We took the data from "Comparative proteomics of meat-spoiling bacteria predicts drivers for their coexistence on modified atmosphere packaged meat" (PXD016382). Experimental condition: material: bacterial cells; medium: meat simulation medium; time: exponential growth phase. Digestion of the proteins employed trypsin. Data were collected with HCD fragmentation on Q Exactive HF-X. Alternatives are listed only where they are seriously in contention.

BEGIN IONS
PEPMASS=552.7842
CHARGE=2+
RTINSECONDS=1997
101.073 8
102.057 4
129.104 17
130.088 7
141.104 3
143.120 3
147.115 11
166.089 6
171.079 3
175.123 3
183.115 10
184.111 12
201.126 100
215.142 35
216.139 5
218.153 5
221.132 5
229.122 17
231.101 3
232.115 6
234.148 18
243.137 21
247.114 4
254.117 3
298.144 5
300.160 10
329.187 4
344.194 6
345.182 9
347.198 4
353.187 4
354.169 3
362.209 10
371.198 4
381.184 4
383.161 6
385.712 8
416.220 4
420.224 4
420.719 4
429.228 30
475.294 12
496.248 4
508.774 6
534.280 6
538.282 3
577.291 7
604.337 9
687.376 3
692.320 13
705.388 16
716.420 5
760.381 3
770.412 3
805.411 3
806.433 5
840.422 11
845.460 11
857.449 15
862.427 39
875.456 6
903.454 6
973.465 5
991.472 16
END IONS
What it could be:
* IEGIDTEEAK: very high, 99%
PTMs: none
Molecular formula: C46H77N11O20
Calculated monoisotopic mass: 1103.5346 Da
Precursor mass error: +17.4 ppm
Matched intensity: 51%
Order taken from the database: T6-E7
Peaks accounted for:
102.06 → E immonium
129.10 → y1-H2O
130.09 → y1-NH3
147.12 → y1
201.13 → y2-NH3
215.14 → a2
218.15 → y2
229.12 → internal ID
231.10 → internal TE
243.14 → b2
300.16 → b3
329.19 → y3-H2O
347.20 → y3
577.29 → y5
692.32 → y6
805.41 → y7
862.43 → y8
973.47 → y9-H2O
991.47 → y9